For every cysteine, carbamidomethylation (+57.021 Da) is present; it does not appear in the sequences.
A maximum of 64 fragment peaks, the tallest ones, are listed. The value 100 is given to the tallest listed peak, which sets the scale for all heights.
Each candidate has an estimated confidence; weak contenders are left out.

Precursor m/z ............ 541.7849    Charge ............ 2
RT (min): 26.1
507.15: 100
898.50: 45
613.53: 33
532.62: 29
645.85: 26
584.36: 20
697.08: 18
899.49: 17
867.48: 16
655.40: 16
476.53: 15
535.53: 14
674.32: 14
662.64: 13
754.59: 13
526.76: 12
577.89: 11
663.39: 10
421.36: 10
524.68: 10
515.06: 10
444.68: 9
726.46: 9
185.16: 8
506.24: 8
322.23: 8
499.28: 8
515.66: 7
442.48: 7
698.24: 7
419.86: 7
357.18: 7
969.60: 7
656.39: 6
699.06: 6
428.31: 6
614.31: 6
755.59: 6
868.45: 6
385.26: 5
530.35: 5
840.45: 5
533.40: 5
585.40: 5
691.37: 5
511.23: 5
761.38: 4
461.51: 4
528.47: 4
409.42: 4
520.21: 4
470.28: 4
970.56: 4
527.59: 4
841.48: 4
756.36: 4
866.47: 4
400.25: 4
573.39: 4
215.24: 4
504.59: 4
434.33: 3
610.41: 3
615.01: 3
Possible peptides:
#1 IAGDAAYVFR | 99%
Elemental formula: C50H75N13O14
Calculated monoisotopic mass: 1081.5556 Da
Taxon: Eubacterium limosum
Fragment matches:
y8 898.50
y4 584.36
y8 isotope 899.49
y5 655.40
y9-H2O^2 476.53
y3 421.36
y6 726.46
b2 185.16
y2 322.23
b6 499.28
b4 357.18
y9 969.60
y5 isotope 656.39
b5 428.31
y4 isotope 585.40
b8 761.38
y9 isotope 970.56
a5 400.25

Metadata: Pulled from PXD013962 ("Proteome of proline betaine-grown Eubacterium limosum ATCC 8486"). In terms of species, the sample is from Eubacterium limosum. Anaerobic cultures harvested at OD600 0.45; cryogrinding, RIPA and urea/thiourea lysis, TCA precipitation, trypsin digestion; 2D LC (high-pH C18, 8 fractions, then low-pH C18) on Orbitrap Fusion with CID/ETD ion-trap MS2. Recorded for this sample: strain: ATCC 8486; material: cells; medium: defined medium with 50 mM proline betaine; treatment: growth substrate proline betaine. The enzyme used for digestion was trypsin. These spectra were measured on Orbitrap Fusion. Expect fragment mass errors of up to 0.5 m/z.